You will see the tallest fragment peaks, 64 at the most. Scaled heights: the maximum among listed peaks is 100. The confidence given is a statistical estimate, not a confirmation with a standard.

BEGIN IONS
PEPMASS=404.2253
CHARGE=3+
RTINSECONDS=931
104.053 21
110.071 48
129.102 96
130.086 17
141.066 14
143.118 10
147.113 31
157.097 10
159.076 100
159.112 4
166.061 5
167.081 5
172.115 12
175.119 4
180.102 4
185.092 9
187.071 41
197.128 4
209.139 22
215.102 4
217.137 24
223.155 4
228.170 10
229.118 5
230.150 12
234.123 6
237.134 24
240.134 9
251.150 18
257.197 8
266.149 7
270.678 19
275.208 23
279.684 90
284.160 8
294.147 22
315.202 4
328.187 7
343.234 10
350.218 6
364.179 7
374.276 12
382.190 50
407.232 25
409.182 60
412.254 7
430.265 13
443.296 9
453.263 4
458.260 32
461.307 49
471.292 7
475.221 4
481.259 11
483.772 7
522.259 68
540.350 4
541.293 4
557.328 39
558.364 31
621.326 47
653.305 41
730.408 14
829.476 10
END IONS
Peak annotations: [(104.053, "immonium M"), (110.071, "immonium H"), (129.102, "y1-H2O"), (130.086, "y1-NH3"), (147.113, "y1"), (217.137, "a2"), (257.197, "y2-H2O"), (266.149, "int. PSV-H2O"), (270.678, "y5-H2O++"), (275.208, "y2"), (279.684, "y5++"), (284.160, "int. PSV"), (315.202, "int. SVK"), (350.218, "int. LHV"), (364.179, "b3-H2O"), (374.276, "y3"), (382.190, "b3"), (409.182, "int. HVGD"), (412.254, "int. PSVK"), (443.296, "y4-H2O"), (453.263, "a4"), (461.307, "y4"), (481.259, "b4"), (483.772, "y9++"), (540.350, "y5-H2O"), (558.364, "y5"), (653.305, "b6"), (730.408, "y7"), (829.476, "y8")]
Best hit: MLHVGDPSVKK
Confidence: 99%
Runners-up: none
PTMs: none
Theoretical neutral mass: 1209.6540 Da
Precursor mass error: +0.1 ppm
Intensity explained: 54%
Bonds covered: 8 of 10
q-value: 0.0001
Source protein: Plakophilin-2 (PKP2, Q99959)
Position in protein: 737-747
Organism: Homo sapiens
Measured neutral mass: 1209.654 Da

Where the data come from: Species: Homo sapiens. Sample conditions: material: right atrium biopsy; clinical group: mitral valve regurgitation; fraction: 3. The peptides result from digestion with trypsin. MS/MS on Q Exactive, fragmentation by HCD.